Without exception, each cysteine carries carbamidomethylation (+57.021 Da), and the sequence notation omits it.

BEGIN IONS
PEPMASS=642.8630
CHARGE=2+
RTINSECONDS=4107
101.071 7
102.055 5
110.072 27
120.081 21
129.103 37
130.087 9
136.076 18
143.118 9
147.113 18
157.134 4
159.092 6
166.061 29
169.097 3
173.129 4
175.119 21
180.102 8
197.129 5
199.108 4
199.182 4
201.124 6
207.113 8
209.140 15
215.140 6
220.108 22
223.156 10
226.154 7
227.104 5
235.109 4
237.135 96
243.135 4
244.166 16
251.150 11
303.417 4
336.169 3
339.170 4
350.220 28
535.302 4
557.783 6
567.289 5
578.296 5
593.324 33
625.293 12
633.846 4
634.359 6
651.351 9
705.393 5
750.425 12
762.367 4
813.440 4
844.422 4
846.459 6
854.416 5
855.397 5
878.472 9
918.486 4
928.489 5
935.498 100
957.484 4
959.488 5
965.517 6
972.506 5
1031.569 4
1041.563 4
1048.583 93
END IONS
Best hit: VHIGQVIM(diox)SIR, 85%; something unlisted, 15%
Chemical formula: C55H97N17O16S; Error: +7.4 ppm; Explained intensity: 57%; Bonds covered: 7 of 10
Peak identities: 935.498 [y(8)] | 237.135 [b(2)] | 1048.583 [y(9)] | 593.324 [y(10)^2] | 350.220 [b(3)] | 110.072 [imm(H)] | 175.119 [y(1)] | 209.140 [a(2)] | 750.425 [y(6)] | 251.150 [int(HI)] | 223.156 [int(HI-CO)] | 878.472 [y(7)] | 651.351 [y(5)] | 101.071 [imm(Q)] | 201.124 [int(SI)] | 173.129 [int(SI-CO)] | 535.302 [b(5)]

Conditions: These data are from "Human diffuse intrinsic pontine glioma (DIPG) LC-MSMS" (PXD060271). The sample comes from Homo sapiens. Whole cell lysates pulled down with anti-Flag affinity gel; eluates run on SDS-PAGE, Coomassie-stained, all bands excised and in-gel digested; LC-MS/MS on Q Exactive HF; proteins searched against human UniProt at 1% FDR. Cleaved with trypsin. Setup: Q Exactive HF, HCD.